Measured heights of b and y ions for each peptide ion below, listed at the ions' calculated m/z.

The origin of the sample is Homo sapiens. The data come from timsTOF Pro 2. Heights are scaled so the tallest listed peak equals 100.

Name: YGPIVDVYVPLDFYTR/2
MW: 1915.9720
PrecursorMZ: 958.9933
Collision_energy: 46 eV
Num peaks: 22
221.092 8 b2
276.167 6 y2
318.145 7 b3
431.229 11 b4
439.230 10 y3
530.297 45 b5
586.298 17 y4
645.324 36 b6
701.325 10 y5
744.393 35 b7
814.409 6 y6
907.456 22 b8
911.462 100 y7
1006.524 30 b9
1010.531 59 y8
1103.577 3 b10
1173.594 36 y9
1216.661 5 b11
1272.662 9 y10
1387.689 13 y11
1486.758 9 y12
1599.842 1 y13

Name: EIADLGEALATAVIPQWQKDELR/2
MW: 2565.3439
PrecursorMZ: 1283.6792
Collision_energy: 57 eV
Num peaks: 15
417.246 59 y3
532.273 82 y4
599.304 22 b6
660.367 72 y5
788.426 65 y6
799.383 100 b8
912.467 83 b9
974.505 70 y7
983.504 72 b10
1084.552 33 b11
1199.617 39 y9
1254.658 45 b13
1312.701 69 y10
1367.742 51 b14
1583.854 57 y13

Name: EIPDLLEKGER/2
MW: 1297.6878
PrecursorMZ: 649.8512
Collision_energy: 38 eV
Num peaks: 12
243.134 29 b2
361.183 46 y3
455.214 18 b4
489.278 31 y4
568.298 21 b5
618.321 57 y5
681.382 19 b6
731.405 92 y6
844.489 65 y7
959.516 26 y8
995.541 2 b9
1056.568 100 y9

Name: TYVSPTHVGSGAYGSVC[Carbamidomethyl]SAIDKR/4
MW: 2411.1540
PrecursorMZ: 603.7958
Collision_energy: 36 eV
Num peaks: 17
265.118 32 b2
303.214 48 y2
418.241 33 y3
515.254 68 b10^2
518.266 11 y9^2
531.325 27 y4
546.777 65 y10^2
602.362 17 y5
628.309 43 y11^2
689.394 19 y6
764.365 30 y15^2
849.425 100 y7
948.493 21 y8
1035.525 52 y9
1074.529 20 y21^2
1086.521 21 b11
1092.547 22 y10

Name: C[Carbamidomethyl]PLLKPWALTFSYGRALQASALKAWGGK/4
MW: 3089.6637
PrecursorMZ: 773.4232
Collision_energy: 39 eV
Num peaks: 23
447.235 47 y4
484.259 81 b4
518.272 59 y5
540.307 74 b9^2
590.831 49 b10^2
612.354 100 b5
615.354 42 y12^2
646.367 50 y6
664.365 81 b11^2
757.434 81 y15^2
759.451 60 y7
830.488 71 y8
838.965 48 y16^2
882.481 58 y17^2
895.486 36 b7
931.493 26 b16^2
956.015 69 y18^2
1006.539 67 y19^2
1063.081 64 y20^2
1079.607 27 b9
1087.583 40 b19^2
1098.600 69 y21^2
1166.617 83 b21^2

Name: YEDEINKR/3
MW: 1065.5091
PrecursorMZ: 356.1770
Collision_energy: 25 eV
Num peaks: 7
303.214 23 y2
387.709 63 y6^2
408.140 32 b3
417.257 88 y3
530.341 100 y4
659.383 52 y5
774.410 26 y6

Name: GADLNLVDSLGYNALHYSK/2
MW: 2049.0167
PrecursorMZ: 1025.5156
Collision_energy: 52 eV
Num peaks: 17
244.093 74 b3
357.177 60 b4
471.220 79 b5
534.267 100 y4
584.304 77 b6
647.351 73 y5
683.372 47 b7
718.388 11 y6
798.399 87 b8
832.431 55 y7
1052.516 44 y9
1055.537 9 b11
1165.600 51 y10
1218.600 43 b12
1252.632 9 y11
1367.659 30 y12
1466.727 23 y13

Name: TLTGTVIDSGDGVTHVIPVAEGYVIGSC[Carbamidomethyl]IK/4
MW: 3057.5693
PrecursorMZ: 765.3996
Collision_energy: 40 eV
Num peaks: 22
420.228 35 y3
474.256 34 b5
507.260 29 y4
564.281 52 y5
573.324 32 b6
677.365 100 y6
686.408 22 b7
727.860 40 b15^2
776.433 24 y7
777.394 45 b16^2
801.435 48 b8
833.936 51 b17^2
888.467 12 b9
931.997 27 b19^2
939.497 22 y8
945.489 32 b10
967.515 35 b20^2
996.518 24 y9
1086.062 25 y21^2
1187.091 32 y23^2
1243.633 17 y24^2
1392.719 15 y13

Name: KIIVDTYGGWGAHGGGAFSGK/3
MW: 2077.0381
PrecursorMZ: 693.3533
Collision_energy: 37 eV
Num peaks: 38
242.186 28 b2
291.166 40 y3
355.270 34 b3
409.201 43 y9^2
438.235 25 y4
454.339 51 b4
473.230 38 y11^2
509.272 24 y5
566.270 40 y12^2
569.366 22 b5
594.781 35 y13^2
623.292 22 y14^2
623.315 22 y7
670.413 28 b6
680.336 69 y8
699.862 33 b13^2
704.823 37 y15^2
728.373 46 b14^2
755.347 55 y16^2
812.861 31 y17^2
817.395 25 y9
820.913 33 b17^2
833.477 13 b7
862.395 100 y18^2
888.432 21 y10
894.447 38 b18^2
918.937 56 y19^2
937.963 30 b19^2
945.454 20 y11
947.520 21 b9
966.474 17 b20^2
975.479 36 y20^2
1131.533 10 y12
1188.554 27 y13
1245.576 12 y14
1261.658 13 b12
1408.639 21 y15
1624.714 14 y17